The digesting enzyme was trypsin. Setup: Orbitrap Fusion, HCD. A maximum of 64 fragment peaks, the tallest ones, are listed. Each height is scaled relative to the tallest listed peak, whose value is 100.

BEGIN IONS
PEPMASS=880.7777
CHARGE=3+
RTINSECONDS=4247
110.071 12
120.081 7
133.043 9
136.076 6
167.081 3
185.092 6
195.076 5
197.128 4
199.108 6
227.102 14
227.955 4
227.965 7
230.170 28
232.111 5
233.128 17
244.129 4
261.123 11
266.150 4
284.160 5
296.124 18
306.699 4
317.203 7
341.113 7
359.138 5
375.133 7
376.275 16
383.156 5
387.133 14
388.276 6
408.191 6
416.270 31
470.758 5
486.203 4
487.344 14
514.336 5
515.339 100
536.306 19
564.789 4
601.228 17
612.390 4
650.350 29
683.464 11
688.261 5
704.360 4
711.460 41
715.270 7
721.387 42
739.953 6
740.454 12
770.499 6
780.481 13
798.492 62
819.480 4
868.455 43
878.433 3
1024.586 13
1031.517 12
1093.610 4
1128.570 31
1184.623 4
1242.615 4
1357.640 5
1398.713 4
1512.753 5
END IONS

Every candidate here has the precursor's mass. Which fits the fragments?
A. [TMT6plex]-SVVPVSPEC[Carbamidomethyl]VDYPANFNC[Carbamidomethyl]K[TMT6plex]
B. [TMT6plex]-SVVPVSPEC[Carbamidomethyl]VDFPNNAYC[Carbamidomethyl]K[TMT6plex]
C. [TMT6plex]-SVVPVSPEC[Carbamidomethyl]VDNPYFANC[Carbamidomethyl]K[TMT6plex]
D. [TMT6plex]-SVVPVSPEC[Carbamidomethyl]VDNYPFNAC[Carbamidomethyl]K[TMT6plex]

Result: C, [TMT6plex]-SVVPVSPEC[Carbamidomethyl]VDNPYFANC[Carbamidomethyl]K[TMT6plex]. Compare the matched b and y ions: 14 for A, 13 for B, 20 for C and 18 for D.

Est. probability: 99%
Ion assignments: {"120.081": "Imm-F", "133.043": "Imm-C(cam)", "136.076": "Imm-Y", "167.081": "internal SP-18", "185.092": "internal SP", "197.128": "internal VP", "199.108": "internal PE-28", "227.102": "internal PE", "230.170": "intact tag", "233.128": "internal PY-28", "261.123": "internal PY", "266.150": "internal PVS-18", "284.160": "internal PVS", "317.203": "b1", "375.133": "internal C[Carbamidomethyl]VD", "376.275": "y1", "387.133": "internal PEC[Carbamidomethyl]", "388.276": "a2", "408.191": "internal PYF", "416.270": "b2", "486.203": "internal PEC[Carbamidomethyl]V", "487.344": "a3", "515.339": "b3", "536.306": "y2", "564.789": "y7(2+)", "601.228": "internal PEC[Carbamidomethyl]VD", "612.390": "b4", "650.350": "y3", "683.464": "a5", "704.360": "y4-17", "711.460": "b5", "715.270": "internal PEC[Carbamidomethyl]VDN", "721.387": "y4", "770.499": "a6", "780.481": "b6-18", "798.492": "b6", "868.455": "y5", "1024.586": "b8", "1031.517": "y6", "1128.570": "y7", "1184.623": "b9", "1242.615": "y8", "1357.640": "y9", "1398.713": "b11", "1512.753": "b12"}